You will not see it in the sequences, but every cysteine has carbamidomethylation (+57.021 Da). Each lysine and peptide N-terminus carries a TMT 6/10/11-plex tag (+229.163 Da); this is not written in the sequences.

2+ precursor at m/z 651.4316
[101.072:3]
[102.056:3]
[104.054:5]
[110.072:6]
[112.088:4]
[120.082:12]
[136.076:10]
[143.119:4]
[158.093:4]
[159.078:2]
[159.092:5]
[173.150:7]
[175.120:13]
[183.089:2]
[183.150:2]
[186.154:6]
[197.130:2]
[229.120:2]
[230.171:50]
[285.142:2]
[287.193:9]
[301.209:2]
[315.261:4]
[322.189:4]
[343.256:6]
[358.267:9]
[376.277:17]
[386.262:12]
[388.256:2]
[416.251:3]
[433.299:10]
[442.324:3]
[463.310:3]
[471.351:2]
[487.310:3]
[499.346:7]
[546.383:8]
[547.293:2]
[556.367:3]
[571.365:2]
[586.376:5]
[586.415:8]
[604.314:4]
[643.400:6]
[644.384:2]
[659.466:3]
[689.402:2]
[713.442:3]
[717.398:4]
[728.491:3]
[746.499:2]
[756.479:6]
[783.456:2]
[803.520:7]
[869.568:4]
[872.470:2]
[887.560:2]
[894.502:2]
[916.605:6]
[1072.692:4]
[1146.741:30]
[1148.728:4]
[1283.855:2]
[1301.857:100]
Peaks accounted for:
376.277 → y1
433.299 → y2
546.383 → y3
659.466 → y4
746.499 → y5
803.520 → y6
916.605 → y7
287.193 → b1
386.262 → b2
499.346 → b3
556.367 → b4
643.400 → b5
756.479 → b6
869.568 → b7
728.491 → y5-H2O
358.267 → a2
471.351 → a3
1301.857 → precursor
230.171 → tag ion
First choice: GVLGSLLGK
Conf.: secure
Alternative assignments: -
Precursor mass error: +0.2 ppm
Explained intensity: 57%
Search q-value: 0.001
Protein: DUF853 domain-containing protein (H16_A0917, Q0KD58)
Residues: 498-506
Species: Cupriavidus necator
Stretches of unproven order: none

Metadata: The sample was prepared from Cupriavidus necator H16. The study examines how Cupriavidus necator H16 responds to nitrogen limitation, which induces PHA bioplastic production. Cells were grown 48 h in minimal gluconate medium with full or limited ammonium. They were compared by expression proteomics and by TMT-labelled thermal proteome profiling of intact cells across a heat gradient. Sample conditions: strain: H16; material: cells. Enzyme: trypsin. Measured on Q Exactive. These are deconvoluted peaks, so an ion of higher charge, the precursor included, can appear at its 1+ m/z.